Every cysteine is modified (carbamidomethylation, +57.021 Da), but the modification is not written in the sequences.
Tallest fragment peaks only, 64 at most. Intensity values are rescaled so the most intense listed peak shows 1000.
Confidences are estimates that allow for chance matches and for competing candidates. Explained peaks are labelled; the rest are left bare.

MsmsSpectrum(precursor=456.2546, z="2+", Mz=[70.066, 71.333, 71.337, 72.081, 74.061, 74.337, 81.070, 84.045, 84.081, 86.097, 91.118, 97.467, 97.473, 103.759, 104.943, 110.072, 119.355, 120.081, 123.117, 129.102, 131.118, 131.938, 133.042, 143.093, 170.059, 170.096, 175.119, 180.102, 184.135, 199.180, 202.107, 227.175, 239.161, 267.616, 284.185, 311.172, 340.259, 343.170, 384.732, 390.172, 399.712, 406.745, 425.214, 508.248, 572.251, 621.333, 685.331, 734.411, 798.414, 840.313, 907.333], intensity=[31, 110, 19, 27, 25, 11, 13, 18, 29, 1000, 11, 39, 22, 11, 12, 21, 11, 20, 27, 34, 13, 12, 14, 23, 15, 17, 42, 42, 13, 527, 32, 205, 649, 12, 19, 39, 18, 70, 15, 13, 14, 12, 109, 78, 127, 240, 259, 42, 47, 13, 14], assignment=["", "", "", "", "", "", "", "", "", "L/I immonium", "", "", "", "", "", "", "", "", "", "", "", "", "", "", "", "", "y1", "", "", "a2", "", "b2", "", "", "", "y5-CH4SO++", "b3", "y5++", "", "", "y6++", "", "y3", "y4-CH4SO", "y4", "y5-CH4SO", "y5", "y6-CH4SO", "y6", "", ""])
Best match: LLLM[+15.9949]SYR (prob. 0.99)
Modifications: oxidation on M4
Molecular formula: C41H70N10O11S
Error: +0.0 ppm
Share of listed intensity explained: 66%
Bond coverage: 5 of 6
Source protein: tRNA (32-2'-O)-methyltransferase regulator THADA (THADA, Q6YHU6)
Location: 952-958
Species: Homo sapiens
Measured neutral mass: 910.495 Da
Residues the ladder does not order: S5-Y6

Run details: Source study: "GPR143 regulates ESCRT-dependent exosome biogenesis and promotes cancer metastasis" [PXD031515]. Biological source: Homo sapiens. Instrument: Q Exactive.